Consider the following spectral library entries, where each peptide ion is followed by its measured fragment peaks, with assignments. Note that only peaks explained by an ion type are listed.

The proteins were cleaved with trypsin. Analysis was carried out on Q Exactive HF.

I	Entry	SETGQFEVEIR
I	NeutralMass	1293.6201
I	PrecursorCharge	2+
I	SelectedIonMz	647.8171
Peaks
[120.081,55] imm(F)
[158.093,17] y1-NH3
[159.076,34] internal TG
[175.119,69] y1
[189.087,98] a2
[199.070,22] b2-H2O
[217.082,100] b2
[287.135,36] internal TGQ
[288.203,98] y2
[417.246,31] y3
[516.316,49] y4
[645.355,50] y5
[792.428,97] y6
[977.502,49] y8
[1078.546,52] y9
//
Conf.: firm